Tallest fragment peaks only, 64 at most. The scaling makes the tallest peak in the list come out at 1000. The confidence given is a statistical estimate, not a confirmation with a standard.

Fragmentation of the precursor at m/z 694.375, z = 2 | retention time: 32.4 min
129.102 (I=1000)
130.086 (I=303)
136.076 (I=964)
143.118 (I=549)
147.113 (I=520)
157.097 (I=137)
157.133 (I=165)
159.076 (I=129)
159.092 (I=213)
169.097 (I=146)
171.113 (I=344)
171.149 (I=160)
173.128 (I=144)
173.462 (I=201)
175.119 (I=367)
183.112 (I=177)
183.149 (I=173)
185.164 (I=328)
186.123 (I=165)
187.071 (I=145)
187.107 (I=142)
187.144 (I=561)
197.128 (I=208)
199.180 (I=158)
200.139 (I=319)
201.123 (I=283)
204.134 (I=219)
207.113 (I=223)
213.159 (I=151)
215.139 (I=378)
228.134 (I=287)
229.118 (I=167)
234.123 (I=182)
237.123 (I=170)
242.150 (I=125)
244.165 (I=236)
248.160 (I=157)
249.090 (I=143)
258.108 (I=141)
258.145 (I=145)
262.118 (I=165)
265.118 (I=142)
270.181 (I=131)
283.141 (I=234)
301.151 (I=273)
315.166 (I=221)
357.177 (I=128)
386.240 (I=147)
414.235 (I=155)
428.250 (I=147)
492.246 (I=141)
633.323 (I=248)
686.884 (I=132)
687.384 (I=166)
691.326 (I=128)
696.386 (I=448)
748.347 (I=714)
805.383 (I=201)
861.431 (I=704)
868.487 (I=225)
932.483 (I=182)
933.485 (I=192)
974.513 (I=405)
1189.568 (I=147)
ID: VSNLLLGGEQETK (99%)
Formula: C59H102N16O22 | Theoretical neutral mass: 1386.7355 Da | Matched intensity: 35% | Bond coverage: 8 of 12 | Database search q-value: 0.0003
Peak annotations: {"y1-H2O": 129.10, "y1-NH3": 130.09, "y1": 147.11, "b2-H2O": 169.10, "b2": 187.11, "internal-LGG": 228.13, "y2": 248.16, "b3-H2O": 283.14, "b3": 301.15, "internal-SNL": 315.17, "internal-LGGE": 357.18, "a4": 386.24, "b4": 414.24, "internal-SNLL": 428.25, "y6": 691.33, "y7": 748.35, "y8": 861.43, "y9": 974.51}

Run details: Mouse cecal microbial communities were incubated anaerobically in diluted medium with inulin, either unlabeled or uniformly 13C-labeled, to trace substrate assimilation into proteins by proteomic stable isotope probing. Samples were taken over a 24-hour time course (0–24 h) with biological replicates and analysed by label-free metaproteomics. Digestion enzyme: trypsin. Run on Orbitrap Fusion, fragmented with HCD.